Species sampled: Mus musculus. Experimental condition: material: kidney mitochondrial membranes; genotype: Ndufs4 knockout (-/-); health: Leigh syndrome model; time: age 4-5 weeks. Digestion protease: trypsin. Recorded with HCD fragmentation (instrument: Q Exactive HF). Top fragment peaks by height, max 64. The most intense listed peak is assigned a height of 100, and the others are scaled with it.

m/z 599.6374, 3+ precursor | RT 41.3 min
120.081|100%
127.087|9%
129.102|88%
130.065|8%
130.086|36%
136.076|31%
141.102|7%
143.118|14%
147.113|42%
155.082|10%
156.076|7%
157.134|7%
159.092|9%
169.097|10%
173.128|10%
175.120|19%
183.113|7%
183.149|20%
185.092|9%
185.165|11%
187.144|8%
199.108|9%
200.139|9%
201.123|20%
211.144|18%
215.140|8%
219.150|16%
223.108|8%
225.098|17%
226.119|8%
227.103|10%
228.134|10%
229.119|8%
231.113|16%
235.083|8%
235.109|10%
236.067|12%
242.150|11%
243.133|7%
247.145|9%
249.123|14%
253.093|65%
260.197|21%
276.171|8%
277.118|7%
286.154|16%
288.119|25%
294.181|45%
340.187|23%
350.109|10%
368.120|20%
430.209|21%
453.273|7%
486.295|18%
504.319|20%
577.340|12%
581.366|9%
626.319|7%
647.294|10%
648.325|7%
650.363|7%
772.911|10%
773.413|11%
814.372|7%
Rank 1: DHDFEPLRPGEPIFK, 0.90
Modified residues: none | Molecular formula: C83H121N21O24 | Calculated monoisotopic mass: 1795.8893 Da | Mass error: +0.6 ppm | Protein: N-acyl-aromatic-L-amino acid amidohydrolase (carboxylate-forming) (Acy3, Q91XE4) | Location: 248-262 | Peptide ends: one end was not made by the enzyme | Stretches of unproven order: D1-H2, F4-E5, P6-E11, P12-I13
Peak assignments:
120.081: imm F
129.102: y1-H2O
130.086: y1-NH3
147.113: y1
225.098: a2
235.083: b2-H2O
253.093: b2
276.171: y2-H2O
294.181: y2
340.187: int(EPL)
350.109: b3-H2O
368.120: b3
504.319: y4
577.340: y10^2
647.294: b11^2
650.363: int(PLRPGE)
772.911: y13^2
773.413: y13^2 iso1